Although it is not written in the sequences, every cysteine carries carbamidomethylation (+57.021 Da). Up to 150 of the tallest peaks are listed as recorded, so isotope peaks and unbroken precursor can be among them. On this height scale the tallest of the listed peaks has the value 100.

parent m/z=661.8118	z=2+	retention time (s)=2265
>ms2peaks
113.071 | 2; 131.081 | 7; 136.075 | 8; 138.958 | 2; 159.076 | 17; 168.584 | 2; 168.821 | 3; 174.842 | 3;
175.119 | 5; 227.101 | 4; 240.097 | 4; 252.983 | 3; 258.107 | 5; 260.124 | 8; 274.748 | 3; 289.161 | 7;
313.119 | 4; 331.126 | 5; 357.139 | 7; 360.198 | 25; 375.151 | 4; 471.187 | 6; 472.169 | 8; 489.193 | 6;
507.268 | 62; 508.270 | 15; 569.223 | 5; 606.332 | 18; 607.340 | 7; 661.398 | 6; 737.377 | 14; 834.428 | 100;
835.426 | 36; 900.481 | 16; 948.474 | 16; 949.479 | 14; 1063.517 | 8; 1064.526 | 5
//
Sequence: SATDNPMVFANR, probability 0.99
Chemical formula: C55H87N17O19S | Calculated mass: 1321.6085 Da | Species: Homo sapiens | Neutral mass: 1321.609 Da | Residues whose order the peaks leave open: S1-A2
Annotated peaks:
175.119 → y1
289.161 → y2
360.198 → y3
507.268 → y4
606.332 → y5
737.377 → y6
834.428 → y7
948.474 → y8
159.076 → b2
260.124 → b3
375.151 → b4
489.193 → b5
357.139 → b4-H2O
471.187 → b5-H2O
472.169 → b5-NH3
569.223 → b6-NH3
131.081 → a2
331.126 → internal TDN
508.270 → y4 isotope
607.340 → y5 isotope
835.426 → y7 isotope
949.479 → y8 isotope

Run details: Sample: Homo sapiens. Fragmentation used: HCD.